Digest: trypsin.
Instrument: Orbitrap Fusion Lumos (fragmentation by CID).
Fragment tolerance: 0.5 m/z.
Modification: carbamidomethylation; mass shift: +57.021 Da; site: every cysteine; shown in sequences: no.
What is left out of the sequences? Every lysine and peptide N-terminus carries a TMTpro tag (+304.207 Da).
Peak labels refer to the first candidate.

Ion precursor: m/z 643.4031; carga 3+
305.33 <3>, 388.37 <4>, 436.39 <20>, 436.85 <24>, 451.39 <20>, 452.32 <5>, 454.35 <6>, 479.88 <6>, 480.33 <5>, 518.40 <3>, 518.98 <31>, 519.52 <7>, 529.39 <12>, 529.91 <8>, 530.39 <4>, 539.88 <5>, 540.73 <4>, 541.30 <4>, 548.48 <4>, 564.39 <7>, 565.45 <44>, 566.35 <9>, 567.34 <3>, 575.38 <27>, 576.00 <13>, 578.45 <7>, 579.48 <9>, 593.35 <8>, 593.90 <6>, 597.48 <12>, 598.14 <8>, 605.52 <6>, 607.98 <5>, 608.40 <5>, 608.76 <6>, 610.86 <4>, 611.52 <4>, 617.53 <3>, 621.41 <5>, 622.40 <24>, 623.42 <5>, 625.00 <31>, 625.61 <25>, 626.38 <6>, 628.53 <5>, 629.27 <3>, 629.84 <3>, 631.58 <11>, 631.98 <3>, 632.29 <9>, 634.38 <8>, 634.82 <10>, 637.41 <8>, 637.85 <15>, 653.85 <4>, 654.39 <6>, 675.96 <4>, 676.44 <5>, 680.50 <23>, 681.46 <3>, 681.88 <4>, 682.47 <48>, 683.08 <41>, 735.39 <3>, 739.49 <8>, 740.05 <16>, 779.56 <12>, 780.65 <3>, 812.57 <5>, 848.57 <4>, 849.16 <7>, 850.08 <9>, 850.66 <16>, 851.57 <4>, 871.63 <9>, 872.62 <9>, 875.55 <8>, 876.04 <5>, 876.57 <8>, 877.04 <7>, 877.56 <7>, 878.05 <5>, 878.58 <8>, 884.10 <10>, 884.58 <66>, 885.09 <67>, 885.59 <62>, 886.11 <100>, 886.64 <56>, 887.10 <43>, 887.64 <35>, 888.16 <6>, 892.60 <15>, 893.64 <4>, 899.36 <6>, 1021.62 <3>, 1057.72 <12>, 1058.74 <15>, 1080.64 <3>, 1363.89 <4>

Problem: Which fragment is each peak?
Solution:
mz,ion
451.39,y1 +K
565.45,y2 +N
680.50,y3 +D
779.56,y4 +V
892.60,y5 +L
1021.62,y6 +E
518.98,b4++
575.38,b5++ +L
625.00,b6++ +V
1363.89,b7 +D
682.47,b7++
739.49,b8++ +N
875.55,y5-NH3
637.85,prec-H2O+++
452.32,y1 iso1
566.35,y2 iso1
681.46,y3 iso1
780.65,y4 iso1
893.64,y5 iso1

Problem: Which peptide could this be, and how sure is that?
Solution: GKLELVDNK
Chance of being right: 0.99
Not ruled out: none found

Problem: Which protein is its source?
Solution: Serine/threonine-protein kinase PRP4 homolog (PRP4K, Q13523), residues 169 to 177.

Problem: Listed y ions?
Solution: y1, y2, y3, y4, y5 and y6.

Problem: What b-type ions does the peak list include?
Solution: b4, b5, b6, b7 and b8.

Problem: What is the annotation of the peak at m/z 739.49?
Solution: Assignment for m/z 739.49: b8++, i.e. the first 8 residues (GKLELVDN), charge 2+.